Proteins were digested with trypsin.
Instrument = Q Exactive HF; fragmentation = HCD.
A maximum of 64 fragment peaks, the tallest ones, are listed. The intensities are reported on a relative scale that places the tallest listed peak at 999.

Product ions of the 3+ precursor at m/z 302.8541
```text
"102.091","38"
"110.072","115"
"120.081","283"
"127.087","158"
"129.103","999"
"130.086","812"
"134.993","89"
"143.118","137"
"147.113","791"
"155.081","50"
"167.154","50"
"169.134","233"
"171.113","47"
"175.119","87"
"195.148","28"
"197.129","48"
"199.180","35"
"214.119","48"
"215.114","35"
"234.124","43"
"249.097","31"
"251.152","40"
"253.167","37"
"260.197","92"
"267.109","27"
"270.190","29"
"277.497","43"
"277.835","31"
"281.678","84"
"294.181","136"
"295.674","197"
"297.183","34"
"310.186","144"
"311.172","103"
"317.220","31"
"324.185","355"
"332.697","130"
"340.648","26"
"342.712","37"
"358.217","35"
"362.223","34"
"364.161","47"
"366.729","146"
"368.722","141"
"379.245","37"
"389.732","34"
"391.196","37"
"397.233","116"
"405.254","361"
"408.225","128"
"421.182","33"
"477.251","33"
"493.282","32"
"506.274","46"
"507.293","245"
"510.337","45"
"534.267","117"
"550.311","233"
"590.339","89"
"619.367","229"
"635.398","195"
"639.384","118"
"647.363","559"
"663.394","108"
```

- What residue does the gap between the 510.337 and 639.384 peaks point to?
  The match is glutamate (E): gap 129.047, residue mass 129.043.

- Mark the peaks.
  147.113  y1+
260.197  y2+
510.337  y4+
639.384  y5+
368.722  y6++
397.233  y7++
171.113  b2+
534.267  b5+
129.103  y1-H2O+
130.086  y1-NH3+
143.118  a2+
506.274  a5+
364.161  int. PEH
421.182  int. GPEH
110.072  imm. H

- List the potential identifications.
  LGPEHIIK, 0.90